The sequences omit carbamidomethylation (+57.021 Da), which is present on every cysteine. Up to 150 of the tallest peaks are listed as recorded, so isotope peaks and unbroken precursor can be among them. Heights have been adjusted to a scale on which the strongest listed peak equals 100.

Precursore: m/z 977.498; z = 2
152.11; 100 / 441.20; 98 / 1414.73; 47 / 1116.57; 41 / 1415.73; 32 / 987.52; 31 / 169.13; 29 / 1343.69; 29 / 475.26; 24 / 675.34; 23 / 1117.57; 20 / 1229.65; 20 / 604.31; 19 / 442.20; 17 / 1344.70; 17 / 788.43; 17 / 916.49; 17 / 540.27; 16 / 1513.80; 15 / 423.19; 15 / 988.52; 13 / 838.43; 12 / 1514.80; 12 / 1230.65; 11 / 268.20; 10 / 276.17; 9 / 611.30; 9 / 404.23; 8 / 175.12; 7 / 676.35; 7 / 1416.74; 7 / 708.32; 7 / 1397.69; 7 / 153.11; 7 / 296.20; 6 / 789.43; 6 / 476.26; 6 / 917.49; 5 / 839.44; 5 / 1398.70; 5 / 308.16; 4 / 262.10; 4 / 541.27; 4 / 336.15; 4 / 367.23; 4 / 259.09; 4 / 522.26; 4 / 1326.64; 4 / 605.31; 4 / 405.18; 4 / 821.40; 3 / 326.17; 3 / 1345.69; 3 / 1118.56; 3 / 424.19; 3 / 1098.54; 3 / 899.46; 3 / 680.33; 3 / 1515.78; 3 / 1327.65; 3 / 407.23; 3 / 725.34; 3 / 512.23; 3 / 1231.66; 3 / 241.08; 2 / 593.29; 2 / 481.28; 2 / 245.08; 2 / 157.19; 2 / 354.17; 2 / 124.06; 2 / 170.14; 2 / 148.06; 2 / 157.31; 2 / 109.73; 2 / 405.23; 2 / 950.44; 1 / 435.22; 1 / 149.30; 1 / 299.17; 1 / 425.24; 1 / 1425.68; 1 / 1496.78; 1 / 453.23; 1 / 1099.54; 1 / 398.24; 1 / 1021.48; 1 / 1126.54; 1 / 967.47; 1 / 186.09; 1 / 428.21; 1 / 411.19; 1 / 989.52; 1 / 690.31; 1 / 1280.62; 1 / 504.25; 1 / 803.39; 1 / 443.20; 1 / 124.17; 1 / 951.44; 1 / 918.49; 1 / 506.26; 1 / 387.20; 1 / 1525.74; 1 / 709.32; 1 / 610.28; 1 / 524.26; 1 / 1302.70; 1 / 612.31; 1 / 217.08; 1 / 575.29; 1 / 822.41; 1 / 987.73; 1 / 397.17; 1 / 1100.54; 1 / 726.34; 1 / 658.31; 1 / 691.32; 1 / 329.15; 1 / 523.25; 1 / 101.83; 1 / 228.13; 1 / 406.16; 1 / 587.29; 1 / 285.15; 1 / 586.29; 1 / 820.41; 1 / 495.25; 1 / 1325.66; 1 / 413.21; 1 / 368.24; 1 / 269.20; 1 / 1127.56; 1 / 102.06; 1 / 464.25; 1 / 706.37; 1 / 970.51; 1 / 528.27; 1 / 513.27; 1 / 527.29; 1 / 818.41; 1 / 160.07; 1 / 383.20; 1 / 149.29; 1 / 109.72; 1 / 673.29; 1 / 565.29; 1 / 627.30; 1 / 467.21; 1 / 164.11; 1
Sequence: DEK(cr)VANLEAQLAEAQTR
Certainty: 99%
Intensity explained: 76%
Cleavages seen: 15 of 16
Measured neutral mass: 1952.981 Da
Assignments: 102.06 is immonium E; 175.12 is y1; 186.09 is internal-AN; 217.08 is a2; 228.13 is internal-NL; 245.08 is b2; 268.20 is internal-K(cr)V-CO; 269.20 is internal-K(cr)V-CO 13C; 276.17 is y2; 285.15 is internal-VAN; 296.20 is internal-K(cr)V; 299.17 is internal-ANL; 308.16 is internal-EK(cr)-H2O; 326.17 is internal-EK(cr); 329.15 is internal-EAQ; 367.23 is internal-K(cr)VA; 387.20 is y3-NH3; 398.24 is internal-VANL; 404.23 is y3; 407.23 is internal-EK(cr)V-H2O; 413.21 is a3; 423.19 is b3-H2O; 424.19 is b3-H2O 13C; 425.24 is internal-EK(cr)V; 428.21 is internal-ANLE; 441.20 is b3; 442.20 is b3 13C; 443.20 is b3 13C2; 475.26 is y4; 476.26 is y4 13C; 481.28 is internal-K(cr)VAN; 522.26 is b4-H2O; 540.27 is b4; 541.27 is b4 13C; 586.29 is y5-H2O; 593.29 is b5-H2O; 604.31 is y5; 605.31 is y5 13C; 611.30 is b5; 612.31 is b5 13C; 658.31 is y6-NH3; 675.34 is y6; 676.35 is y6 13C; 708.32 is b6-NH3; 709.32 is b6-NH3 13C; 725.34 is b6; 788.43 is y7; 789.43 is y7 13C; 820.41 is b7-H2O; 821.40 is b7-NH3; 838.43 is b7; 839.44 is b7 13C; 899.46 is y8-NH3; 916.49 is y8; 917.49 is y8 13C; 950.44 is b8-NH3; 951.44 is b8-NH3 13C; 967.47 is b8; 987.52 is y9; 988.52 is y9 13C; 989.52 is y9 13C2; 1021.48 is b9-NH3; 1116.57 is y10; 1117.57 is y10 13C; 1229.65 is y11; 1230.65 is y11 13C; 1231.66 is y11 13C2; 1343.69 is y12; 1344.70 is y12 13C; 1345.69 is y12 13C2; 1397.69 is y13-NH3; 1398.70 is y13-NH3 13C; 1414.73 is y13; 1415.73 is y13 13C; 1416.74 is y13 13C2; 1496.78 is y14-NH3; 1513.80 is y14; 1514.80 is y14 13C

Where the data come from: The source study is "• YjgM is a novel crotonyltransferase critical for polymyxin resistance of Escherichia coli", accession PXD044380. The sample was obtained from Escherichia coli. Sample conditions: material: whole-cell protein; genotype: wild type; extract: crotonyl-lysine peptide enrichment. Protease for the digest: trypsin. The peptide ions were fragmented by HCD; the mass spectrometer was Q Exactive.